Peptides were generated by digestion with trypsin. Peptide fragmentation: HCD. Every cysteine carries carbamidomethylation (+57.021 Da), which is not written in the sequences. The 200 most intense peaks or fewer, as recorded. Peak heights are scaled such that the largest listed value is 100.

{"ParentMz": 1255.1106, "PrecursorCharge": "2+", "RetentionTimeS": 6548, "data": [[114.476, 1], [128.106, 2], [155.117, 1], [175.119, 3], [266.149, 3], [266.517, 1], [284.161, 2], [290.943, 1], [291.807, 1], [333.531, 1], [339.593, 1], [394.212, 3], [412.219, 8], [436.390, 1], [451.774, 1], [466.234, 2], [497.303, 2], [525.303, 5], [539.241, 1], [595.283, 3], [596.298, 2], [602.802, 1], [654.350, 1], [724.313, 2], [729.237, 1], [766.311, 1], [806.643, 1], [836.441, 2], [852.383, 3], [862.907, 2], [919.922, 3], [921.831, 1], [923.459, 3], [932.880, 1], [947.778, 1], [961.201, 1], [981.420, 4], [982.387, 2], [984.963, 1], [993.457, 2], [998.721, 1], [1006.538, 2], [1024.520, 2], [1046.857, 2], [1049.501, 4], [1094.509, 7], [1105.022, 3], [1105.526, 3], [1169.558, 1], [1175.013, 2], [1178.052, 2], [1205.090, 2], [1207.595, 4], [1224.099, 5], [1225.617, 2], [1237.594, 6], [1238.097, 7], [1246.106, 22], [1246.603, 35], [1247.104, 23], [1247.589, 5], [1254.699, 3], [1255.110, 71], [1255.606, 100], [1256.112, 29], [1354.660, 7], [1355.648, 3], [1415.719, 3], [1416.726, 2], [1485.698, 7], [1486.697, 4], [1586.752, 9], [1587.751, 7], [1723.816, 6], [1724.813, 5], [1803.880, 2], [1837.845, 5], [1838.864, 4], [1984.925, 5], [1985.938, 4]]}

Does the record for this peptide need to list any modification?
Yes, as follows: acetylation on the N-terminus.

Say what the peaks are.
175.119 = y1+, 595.283 = y4+, 852.383 = y6+, 981.420 = y7+, 1094.509 = y8+, 1207.595 = y9+, 1354.660 = y10+, 1485.698 = y11+, 1586.752 = y12+, 1723.816 = y13+, 1837.845 = y14+, 1984.925 = y15+, 1049.501 = y16++, 284.161 = b2+, 412.219 = b3+, 525.303 = b4+, 1024.520 = b8+, 1415.719 = b11+, 1105.022 = y17-NH3++, 266.149 = b2-H2O+, 394.212 = b3-H2O+, 128.106 = a1+, 1246.106 = p-H2O++, 1255.110 = p++, 1105.526 = y17-NH3++ isotope, 1246.603 = p-H2O++ isotope, 1247.104 = p-H2O++ 2nd isotope, 1255.606 = p++ isotope, 1256.112 = p++ 2nd isotope, 1416.726 = b11+ isotope, 1486.697 = y11+ isotope, 1587.751 = y12+ isotope, 1724.813 = y13+ isotope, 1838.864 = y14+ isotope, 1985.938 = y15+ isotope

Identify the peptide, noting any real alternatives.
[+42.0106]-LQQLFNHTMFILEQEEYQR (0.99)

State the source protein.
Myosin-10 (MYH10, P35580), residues 483 to 501 (other genes whose proteins hold it: 2).

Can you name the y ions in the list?
y1, y4, y6, y7, y8, y9, y10, y11, y12, y13, y14, y15 and y16.

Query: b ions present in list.
b2, b3, b4, b8 and b11.